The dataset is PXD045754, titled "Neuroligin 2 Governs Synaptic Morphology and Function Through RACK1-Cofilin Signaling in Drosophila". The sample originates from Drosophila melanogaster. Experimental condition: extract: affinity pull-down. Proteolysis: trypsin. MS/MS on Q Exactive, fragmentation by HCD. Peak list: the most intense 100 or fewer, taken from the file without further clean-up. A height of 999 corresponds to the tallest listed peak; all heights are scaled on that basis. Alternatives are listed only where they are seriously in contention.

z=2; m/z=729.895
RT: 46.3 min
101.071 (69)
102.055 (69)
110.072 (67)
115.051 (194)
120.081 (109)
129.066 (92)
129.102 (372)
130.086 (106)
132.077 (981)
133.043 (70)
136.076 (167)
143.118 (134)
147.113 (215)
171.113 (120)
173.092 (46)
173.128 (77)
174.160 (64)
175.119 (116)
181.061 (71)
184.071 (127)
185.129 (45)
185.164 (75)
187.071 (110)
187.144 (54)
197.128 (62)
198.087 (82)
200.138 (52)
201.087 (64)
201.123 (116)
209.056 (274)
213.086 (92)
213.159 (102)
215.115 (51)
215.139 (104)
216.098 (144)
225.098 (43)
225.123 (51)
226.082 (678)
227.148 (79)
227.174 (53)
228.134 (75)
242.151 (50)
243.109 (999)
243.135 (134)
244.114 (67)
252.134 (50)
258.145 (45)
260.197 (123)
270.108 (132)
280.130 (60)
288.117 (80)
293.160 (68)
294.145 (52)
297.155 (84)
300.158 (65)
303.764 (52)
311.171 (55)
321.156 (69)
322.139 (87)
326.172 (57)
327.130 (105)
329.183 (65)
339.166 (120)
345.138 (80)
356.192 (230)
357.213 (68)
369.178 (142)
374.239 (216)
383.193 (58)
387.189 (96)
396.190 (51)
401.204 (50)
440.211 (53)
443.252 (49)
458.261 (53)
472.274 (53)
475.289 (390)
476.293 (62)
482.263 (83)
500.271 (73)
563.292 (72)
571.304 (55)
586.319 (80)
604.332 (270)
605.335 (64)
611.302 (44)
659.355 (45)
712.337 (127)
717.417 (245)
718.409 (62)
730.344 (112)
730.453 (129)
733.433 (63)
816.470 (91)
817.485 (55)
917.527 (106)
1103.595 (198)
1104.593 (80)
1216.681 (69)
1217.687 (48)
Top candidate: NQLGETVIETNLK, confident, 99%
Calculated monoisotopic mass: 1457.7726 Da
Share of listed intensity explained: 49%
Backbone bonds with an ion: 9 of 12
Protein: Tyrosine--tRNA ligase, mitochondrial (TyrRS-m, Q9W107)
Residues: 114-126
Protein's organism: Drosophila melanogaster
Ions assigned:
| m/z | ion |
|---|---|
| 243.109 | b2 |
| 226.082 | b2-17 |
| 475.289 | y4 |
| 129.102 | y1-18 |
| 604.332 | y5 |
| 717.417 | y6 |
| 356.192 | b3 |
| 374.239 | y3 |
| 147.113 | y1 |
| 1103.595 | y10 |
| 270.108 | GET-18 internal |
| 260.197 | y2 |
| 339.166 | b3-17 |
| 130.086 | y1-17 |
| 917.527 | y8 |
| 327.130 | ETN-18 internal |
| 387.189 | GETV internal |
| 288.117 | GET internal |
| 345.138 | ETN internal |
| 1104.593 | y10 M+1 |
| 586.319 | y5-18 |
| 101.071 | imm Q |
| 1216.681 | y11 |
| 102.055 | imm E |
| 357.213 | y3-17 |
| 244.114 | b2 M+1 |
| 300.158 | LGE internal |
| 329.183 | TNL internal |
| 605.335 | y5 M+1 |
| 476.293 | y4 M+1 |
| 311.171 | TNL-18 internal |
| 458.261 | y4-17 |
| 396.190 | b4-17 |
| 215.115 | a2 |
| 401.204 | LGET internal |
| 443.252 | ETVI internal |
| 1217.687 | y11 M+1 |
| 225.098 | b2-18 |